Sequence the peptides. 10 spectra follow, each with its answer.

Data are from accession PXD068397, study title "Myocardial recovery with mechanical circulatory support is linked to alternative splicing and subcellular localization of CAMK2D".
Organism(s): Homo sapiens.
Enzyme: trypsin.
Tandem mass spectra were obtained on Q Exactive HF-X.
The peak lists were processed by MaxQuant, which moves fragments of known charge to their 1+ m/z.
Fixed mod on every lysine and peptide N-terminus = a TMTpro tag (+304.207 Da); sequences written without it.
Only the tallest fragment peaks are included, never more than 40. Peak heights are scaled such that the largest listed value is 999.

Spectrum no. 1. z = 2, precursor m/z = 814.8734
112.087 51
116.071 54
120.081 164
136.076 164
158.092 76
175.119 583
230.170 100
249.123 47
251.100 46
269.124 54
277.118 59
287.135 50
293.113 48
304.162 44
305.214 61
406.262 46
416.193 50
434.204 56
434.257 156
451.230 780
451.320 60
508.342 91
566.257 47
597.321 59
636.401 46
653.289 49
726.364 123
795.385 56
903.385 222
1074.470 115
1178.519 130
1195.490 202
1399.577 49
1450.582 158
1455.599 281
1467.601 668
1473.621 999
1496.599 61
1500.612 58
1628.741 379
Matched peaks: 175.12 y1 +R, 304.16 y2 +E, 451.23 y3 +F, 566.26 y4 +D, 653.29 y5 +S, 903.39 y7 +SY, 1195.49 y9 +YE, 434.26 b1 +E, 597.32 b2 +Y, 726.36 b3 +E, 1178.52 b7, 158.09 y1-NH3, 287.14 y2-NH3, 434.20 y3-NH3, 795.39 b4-H2O, 406.26 a1, 1628.74 prec, 249.12 internal-FE-CO, 277.12 internal-FE, 293.11 internal-YE, 112.09 immonium R-NH3, 120.08 immonium F, 136.08 immonium Y, 305.21 intact tag
Proposed peptide: EYESYSDFER, 0.99

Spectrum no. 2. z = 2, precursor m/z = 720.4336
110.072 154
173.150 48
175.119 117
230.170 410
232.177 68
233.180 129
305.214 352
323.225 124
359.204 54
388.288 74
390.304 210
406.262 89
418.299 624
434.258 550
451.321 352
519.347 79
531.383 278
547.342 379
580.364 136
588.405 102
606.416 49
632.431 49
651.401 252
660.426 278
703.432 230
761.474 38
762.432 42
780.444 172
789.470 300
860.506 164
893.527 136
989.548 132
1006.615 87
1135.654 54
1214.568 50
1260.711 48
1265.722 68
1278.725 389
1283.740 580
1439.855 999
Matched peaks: 451.32 y1 +K, 580.36 y2 +E, 651.40 y3 +A, 780.44 y4 +E, 893.53 y5 +I, 1006.62 y6 +I, 434.26 b1 +E, 547.34 b2 +I, 660.43 b3 +I, 789.47 b4 +E, 860.51 b5 +A, 989.55 b6 +E, 762.43 y4-H2O, 406.26 a1, 519.35 a2, 632.43 a3, 761.47 a4, 1439.86 prec, 305.21 intact tag
Proposed peptide: EIIEAEK, 0.85 or ELLEAEK, 0.15
Mass alone cannot separate the I and L versions.

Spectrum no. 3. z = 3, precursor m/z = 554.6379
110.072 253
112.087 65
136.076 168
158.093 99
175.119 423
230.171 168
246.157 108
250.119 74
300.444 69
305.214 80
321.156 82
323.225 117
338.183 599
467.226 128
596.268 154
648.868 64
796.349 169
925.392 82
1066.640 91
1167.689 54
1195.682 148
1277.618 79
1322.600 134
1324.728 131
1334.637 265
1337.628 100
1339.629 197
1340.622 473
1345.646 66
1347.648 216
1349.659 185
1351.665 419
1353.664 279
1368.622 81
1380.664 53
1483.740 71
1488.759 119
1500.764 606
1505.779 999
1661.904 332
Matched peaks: 175.12 y1 +R, 338.18 y2 +Y, 467.23 y3 +E, 596.27 y4 +E, 796.35 y6 +AE, 925.39 y7 +E, 1066.64 b4, 1195.68 b5 +E, 1324.73 b6 +E, 158.09 y1-NH3, 321.16 y2-NH3, 1167.69 a5, 1661.90 prec, 112.09 immonium R-NH3, 136.08 immonium Y, 305.21 intact tag
Proposed peptide: KEAEEEYR, 0.99

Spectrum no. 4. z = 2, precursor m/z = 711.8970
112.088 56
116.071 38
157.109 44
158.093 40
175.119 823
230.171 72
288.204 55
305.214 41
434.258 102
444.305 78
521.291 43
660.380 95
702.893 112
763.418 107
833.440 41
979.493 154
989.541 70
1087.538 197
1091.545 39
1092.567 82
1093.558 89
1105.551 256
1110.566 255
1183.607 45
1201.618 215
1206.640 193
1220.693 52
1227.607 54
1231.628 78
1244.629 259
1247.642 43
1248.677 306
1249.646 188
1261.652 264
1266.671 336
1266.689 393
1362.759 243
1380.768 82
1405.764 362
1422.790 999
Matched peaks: 175.12 y1 +R, 444.31 y3 +IR, 660.38 y5 +SE, 989.54 y8 +SIE, 434.26 b1 +E, 521.29 b2 +S, 763.42 b4 +IE, 979.49 b6 +SE, 1248.68 b8 +IR, 157.11 y1-H2O, 158.09 y1-NH3, 702.89 prec-H2O++, 1422.79 prec, 112.09 immonium R-NH3, 305.21 intact tag
Proposed peptide: ESIESEIRR, 0.99

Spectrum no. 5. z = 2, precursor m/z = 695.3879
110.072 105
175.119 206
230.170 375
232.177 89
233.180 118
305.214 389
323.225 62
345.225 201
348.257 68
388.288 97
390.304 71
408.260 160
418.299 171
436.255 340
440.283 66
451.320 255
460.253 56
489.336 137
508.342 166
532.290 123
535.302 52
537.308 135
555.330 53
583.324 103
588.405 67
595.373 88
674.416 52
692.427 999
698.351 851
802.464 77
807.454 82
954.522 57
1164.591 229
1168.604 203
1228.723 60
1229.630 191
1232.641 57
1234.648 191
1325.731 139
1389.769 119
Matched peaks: 451.32 y1 +K, 508.34 y2 +G, 595.37 y3 +S, 692.43 y4 +P, 807.45 y5 +D, 954.52 y6 +F, 436.26 b1 +M, 583.32 b2 +F, 698.35 b3 +D, 674.42 y4-H2O, 408.26 a1, 555.33 a2, 1389.77 prec, 305.21 intact tag
Proposed peptide: MFDPSGK, 0.99

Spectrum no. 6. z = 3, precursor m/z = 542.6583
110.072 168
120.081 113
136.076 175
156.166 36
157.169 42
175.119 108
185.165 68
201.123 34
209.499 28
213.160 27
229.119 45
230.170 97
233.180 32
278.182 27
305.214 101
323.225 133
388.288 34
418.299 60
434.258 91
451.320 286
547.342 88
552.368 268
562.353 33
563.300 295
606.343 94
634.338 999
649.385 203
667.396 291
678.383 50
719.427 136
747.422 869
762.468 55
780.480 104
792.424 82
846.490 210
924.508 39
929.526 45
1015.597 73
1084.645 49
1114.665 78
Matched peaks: 451.32 y1 +K, 552.37 y2 +T, 667.40 y3 +D, 780.48 y4 +L, 434.26 b1 +E, 563.30 b2 +E, 634.34 b3 +A, 747.42 b4 +L, 846.49 b5 +V, 649.39 y3-H2O, 762.47 y4-H2O, 606.34 a3, 719.43 a4, 185.17 internal-LV-CO, 201.12 internal-LD-CO, 213.16 internal-LV, 229.12 internal-LD, 305.21 intact tag
Proposed peptide: EEALVLDTK, 0.99

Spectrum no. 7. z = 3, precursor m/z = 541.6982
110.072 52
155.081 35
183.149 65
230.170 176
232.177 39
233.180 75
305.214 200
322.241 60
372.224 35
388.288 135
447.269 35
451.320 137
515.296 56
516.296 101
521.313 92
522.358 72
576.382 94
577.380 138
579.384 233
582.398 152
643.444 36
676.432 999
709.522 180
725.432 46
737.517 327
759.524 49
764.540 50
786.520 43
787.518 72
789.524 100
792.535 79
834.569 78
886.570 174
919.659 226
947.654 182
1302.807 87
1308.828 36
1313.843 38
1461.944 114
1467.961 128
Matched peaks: 451.32 y1 +K, 522.36 y2 +A, 579.38 y3 +G, 676.43 y4 +P, 789.52 y5 +I, 886.57 y6 +P, 737.52 b1 +K, 834.57 b2 +P, 947.65 b3 +I, 709.52 a1, 919.66 a3, 155.08 internal-PG, 305.21 intact tag
Proposed peptide: KPIPGAK, 0.99

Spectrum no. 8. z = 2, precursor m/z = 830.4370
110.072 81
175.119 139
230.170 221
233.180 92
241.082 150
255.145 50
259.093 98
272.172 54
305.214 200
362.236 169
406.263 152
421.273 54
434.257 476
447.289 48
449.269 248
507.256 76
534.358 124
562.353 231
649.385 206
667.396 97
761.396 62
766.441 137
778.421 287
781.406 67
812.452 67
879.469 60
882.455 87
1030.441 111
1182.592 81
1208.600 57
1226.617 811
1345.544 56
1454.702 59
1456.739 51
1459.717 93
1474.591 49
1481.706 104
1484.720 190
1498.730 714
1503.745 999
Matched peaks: 175.12 y1 +R, 272.17 y2 +P, 778.42 y8, 879.47 y9 +T, 1226.62 y12 +PSY, 434.26 b1 +E, 781.41 b4 +PSY, 882.46 b5 +T, 255.15 y2-NH3, 761.40 y8-NH3, 1208.60 y12-H2O, 406.26 a1, 507.26 internal-PGPPSA, 305.21 intact tag
Proposed peptide: EPSYTPGPPSAPR, 0.90

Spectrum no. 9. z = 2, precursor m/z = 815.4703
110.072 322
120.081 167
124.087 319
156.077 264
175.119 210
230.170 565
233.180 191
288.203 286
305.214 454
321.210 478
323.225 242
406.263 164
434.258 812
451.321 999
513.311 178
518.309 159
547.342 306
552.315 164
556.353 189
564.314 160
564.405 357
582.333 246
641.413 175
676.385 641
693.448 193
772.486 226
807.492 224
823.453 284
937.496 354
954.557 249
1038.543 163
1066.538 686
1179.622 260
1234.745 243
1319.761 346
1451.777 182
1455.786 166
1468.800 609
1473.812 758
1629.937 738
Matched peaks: 451.32 y1 +K, 564.41 y2 +I, 693.45 y3 +E, 807.49 y4 +N, 954.56 y5 +F, 434.26 b1 +E, 547.34 b2 +L, 676.39 b3 +E, 823.45 b4 +F, 937.50 b5 +N, 1066.54 b6 +E, 1179.62 b7 +I, 406.26 a1, 1038.54 a6, 1629.94 prec, 120.08 immonium F, 305.21 intact tag
Proposed peptide: ELEFNEIK, 0.99

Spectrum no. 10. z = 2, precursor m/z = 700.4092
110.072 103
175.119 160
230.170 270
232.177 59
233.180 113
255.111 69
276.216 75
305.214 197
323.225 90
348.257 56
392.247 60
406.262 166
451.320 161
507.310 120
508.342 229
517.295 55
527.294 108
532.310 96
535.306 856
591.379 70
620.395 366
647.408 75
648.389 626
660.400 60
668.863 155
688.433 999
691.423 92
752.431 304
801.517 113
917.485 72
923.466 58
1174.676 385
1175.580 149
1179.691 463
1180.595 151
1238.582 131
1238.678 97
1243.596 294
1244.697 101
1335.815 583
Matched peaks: 451.32 y1 +K, 508.34 y2 +G, 752.43 y4 +PM[+15.9949], 406.26 b1 +T, 535.31 b2 +E, 648.39 b3 +I, 591.38 y3-CH4SO, 688.43 y4-CH4SO, 801.52 y5-CH4SO, 517.30 b2-H2O, 507.31 a2, 620.40 a3, 305.21 intact tag
Proposed peptide: TEIPM[+15.9949]GK, 0.99